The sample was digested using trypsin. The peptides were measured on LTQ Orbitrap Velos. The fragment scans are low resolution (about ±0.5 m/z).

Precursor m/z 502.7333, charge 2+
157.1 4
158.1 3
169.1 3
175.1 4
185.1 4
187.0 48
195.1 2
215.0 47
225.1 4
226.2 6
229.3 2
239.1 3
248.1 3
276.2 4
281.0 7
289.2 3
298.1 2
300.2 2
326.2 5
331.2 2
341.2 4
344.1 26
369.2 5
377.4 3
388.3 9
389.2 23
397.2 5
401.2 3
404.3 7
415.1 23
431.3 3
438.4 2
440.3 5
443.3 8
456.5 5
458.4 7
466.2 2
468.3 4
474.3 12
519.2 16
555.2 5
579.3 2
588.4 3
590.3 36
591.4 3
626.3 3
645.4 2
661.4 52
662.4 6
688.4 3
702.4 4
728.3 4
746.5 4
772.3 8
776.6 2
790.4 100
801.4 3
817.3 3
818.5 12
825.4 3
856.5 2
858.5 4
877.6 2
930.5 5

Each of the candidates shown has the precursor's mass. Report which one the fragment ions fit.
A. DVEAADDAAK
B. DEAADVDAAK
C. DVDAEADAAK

Answer A: DVEAADDAAK.

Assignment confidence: 99%
Fragment ions:
y8	790.4
y7	661.4
a2	187.0
b2	215.0
y6	590.3
b3	344.1
b4	415.1
y5	519.2
y8-H2O	772.3
y4	404.3
y7 iso1	662.4
b3-H2O	326.2
b4-H2O	397.2
b9	858.5
b5-H2O	468.3
y6 iso1	591.4
y3	289.2